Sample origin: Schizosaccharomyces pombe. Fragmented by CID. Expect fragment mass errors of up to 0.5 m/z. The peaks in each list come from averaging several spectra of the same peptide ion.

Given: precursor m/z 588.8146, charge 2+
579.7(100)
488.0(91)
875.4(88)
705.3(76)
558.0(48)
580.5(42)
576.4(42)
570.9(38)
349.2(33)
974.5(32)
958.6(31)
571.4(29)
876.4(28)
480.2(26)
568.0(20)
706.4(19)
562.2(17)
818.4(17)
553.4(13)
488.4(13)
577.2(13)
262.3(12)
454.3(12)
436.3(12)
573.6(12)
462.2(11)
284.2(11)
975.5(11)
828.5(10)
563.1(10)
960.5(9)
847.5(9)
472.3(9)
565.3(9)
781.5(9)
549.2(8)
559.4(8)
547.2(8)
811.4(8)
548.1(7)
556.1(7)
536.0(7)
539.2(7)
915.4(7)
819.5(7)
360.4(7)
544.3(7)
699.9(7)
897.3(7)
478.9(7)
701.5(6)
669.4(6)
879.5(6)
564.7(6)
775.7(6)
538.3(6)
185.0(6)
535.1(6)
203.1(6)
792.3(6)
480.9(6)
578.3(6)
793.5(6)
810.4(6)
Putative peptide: TTVGLENLSSR - firm, 99%
PTMs: none; Chemical formula: C48H85N15O19; Protein match: Methylenetetrahydrofolate reductase 2 (met11, O74927); Residues: 26-36; Species: Schizosaccharomyces pombe
Explained peaks: b2-H2O at 185.0, b2 at 203.1, y2 at 262.3, b3-H2O at 284.2, y3 at 349.2, b5-H2O at 454.3, y4 at 462.2, b5 at 472.3, y9^2+ at 488.0, y10^2+ at 538.3, y5 at 576.4, parent-H2O^2+ at 579.7, y6 at 705.3, y6 M+1 at 706.4, b8-H2O at 810.4, b8-NH3 at 811.4, y7 at 818.4, y7 M+1 at 819.5, b8 at 828.5, y8 at 875.4, y8 M+1 at 876.4, b9 at 915.4, y9 at 974.5, y9 M+1 at 975.5